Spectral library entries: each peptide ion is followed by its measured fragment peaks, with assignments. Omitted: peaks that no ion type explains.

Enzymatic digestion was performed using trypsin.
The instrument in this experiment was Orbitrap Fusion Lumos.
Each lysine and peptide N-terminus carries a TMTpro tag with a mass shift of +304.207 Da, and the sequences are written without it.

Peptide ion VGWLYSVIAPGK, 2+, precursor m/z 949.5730
305.214	6	cleaved tag
376.289	10	a1
404.283	22	b1
451.319	13	y1
461.305	12	b2
508.342	7	y2
605.394	100	y3
619.387	11	a3
647.383	25	b3
676.431	35	y4
732.473	4	a4
760.467	30	b4
789.516	17	y5
888.586	6	y6
895.537	4	a5
923.532	15	b5
975.617	6	y7
992.559	7	b6-H2O
1010.560	22	b6
1081.634	4	a7
1091.620	19	b7-H2O
1109.629	19	b7
1138.681	7	y8
1222.714	25	b8
1293.751	21	b9
1494.851	5	y11
Confidence in the match: high, 99%

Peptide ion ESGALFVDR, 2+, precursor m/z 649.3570
175.119	100	y1
273.118	18	y2-NH3
290.146	7	y2
305.215	6	cleaved tag
372.188	7	y3-NH3
389.215	9	y3
406.262	6	a1
434.257	24	b1
519.256	8	y4-NH3
536.278	9	y4
578.308	12	b3
640.353	10	precursor-H2O++
720.405	5	y6
734.438	6	a5
762.430	66	b5
777.426	12	y7
847.428	5	y8-NH3
864.456	60	y8
881.505	5	a6
909.500	36	b6
1008.566	8	b7
1123.586	34	b8
Confidence in the match: high, 99%

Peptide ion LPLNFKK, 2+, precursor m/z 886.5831
305.214	26	cleaved tag
390.303	43	a1
418.299	100	b1
451.321	23	y1
628.441	7	b3
677.937	46	y6++
878.070	12	precursor-NH3++
883.623	11	y2
904.564	6	int. PLNFK
1030.693	10	y3
1144.731	11	y4
1321.859	6	b6
1354.872	79	y6
Confidence in the match: fairly high, 95%

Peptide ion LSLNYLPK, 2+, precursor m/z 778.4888
305.213	17	cleaved tag
315.166	4	int. SLN
390.303	7	a1
418.298	25	b1
451.319	38	y1
505.331	17	b2
548.372	100	y2
618.412	7	b3
661.455	14	y3
732.456	27	b4
867.530	6	a5
895.518	27	b5
1008.604	22	b6
1138.678	5	y7
Confidence in the match: high, 99%